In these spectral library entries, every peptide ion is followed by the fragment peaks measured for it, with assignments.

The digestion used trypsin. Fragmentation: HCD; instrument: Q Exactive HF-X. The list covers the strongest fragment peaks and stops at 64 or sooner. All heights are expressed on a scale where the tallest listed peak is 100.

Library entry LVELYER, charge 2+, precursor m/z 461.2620
(102.057, 2) "imm(E)" / (104.055, 21) / (120.083, 2) / (129.104, 3) / (130.088, 2)
(133.045, 1) / (136.077, 6) "imm(Y)" / (147.114, 4) / (158.095, 2) "y1-NH3" / (170.066, 2)
(175.121, 13) "y1" / (185.167, 87) "a2" / (187.147, 3) / (188.077, 10) / (197.132, 3)
(201.127, 4) "internal VE-CO" / (213.163, 25) "b2" / (215.088, 1) / (215.142, 5) "internal EL-CO" / (217.043, 2)
(229.121, 4) "internal VE" / (230.151, 1) / (233.098, 21) / (234.120, 1) / (243.138, 2) "internal EL"
(244.068, 1) / (248.164, 4) / (261.094, 12) / (265.122, 1) "internal YE-CO" / (269.127, 2)
(272.176, 2) / (287.138, 3) "y2-NH3" / (293.117, 2) "internal YE" / (300.926, 3) / (304.165, 5) "y2"
(326.174, 2) / (328.227, 2) / (335.197, 11) / (342.208, 5) "b3" / (344.132, 2)
(362.141, 2) / (418.364, 1) / (430.273, 1) / (432.194, 2) / (437.754, 2)
(448.283, 11) / (450.202, 5) "y3-NH3" / (467.231, 15) "y3" / (500.253, 4) / (513.319, 2)
(561.367, 5) / (580.316, 26) "y4" / (613.338, 3) / (644.405, 1) / (645.337, 1)
(662.417, 30) / (673.357, 3) / (691.349, 10) "y5-H2O" / (709.360, 100) "y5" / (712.408, 1)
(773.453, 6) / (791.459, 16) / (808.429, 18) "y6"
Estimated probability: 99%

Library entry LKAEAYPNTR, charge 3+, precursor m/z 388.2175
(102.057, 4) "imm(E)" / (119.051, 4) / (120.083, 3) / (129.056, 3) / (129.104, 20)
(130.088, 4) / (131.083, 5) / (136.078, 89) "imm(Y)" / (143.120, 10) / (145.099, 3)
(147.115, 6) / (155.083, 5) / (157.136, 27) / (159.079, 5) / (159.115, 6)
(171.115, 3) / (173.095, 5) "internal AE-CO" / (175.122, 13) "y1" / (183.079, 5) "internal AE-H2O" / (185.131, 11)
(185.168, 5) / (187.111, 4) / (201.090, 6) "internal AE" / (212.106, 7) "internal PN" / (216.796, 7)
(228.137, 4) / (235.625, 4) "y4-NH3²⁺" / (242.190, 5) "b2" / (244.138, 30) "y4²⁺" / (244.167, 4)
(272.127, 7) "internal AEA" / (276.171, 8) "y2" / (300.935, 10) / (302.184, 5) / (313.228, 3) "b3"
(316.181, 7) / (324.694, 4) / (343.207, 3) / (362.193, 4) / (373.188, 6) "y3-NH3"
(390.215, 25) "y3" / (391.213, 4) / (397.714, 5) / (399.217, 4) / (400.222, 5) "internal KAEA"
(410.209, 4) / (418.110, 4) / (428.221, 13) / (441.229, 13) / (455.265, 4)
(466.258, 10) / (470.246, 13) "y4-NH3" / (487.269, 100) "y4" / (490.763, 8) / (513.310, 17) "b5"
(560.313, 6) / (569.321, 6) / (604.306, 6) / (659.375, 4) / (676.375, 4) "b6"
(723.379, 7) / (794.413, 7) / (817.456, 3) / (881.446, 8)
Estimated probability: 99%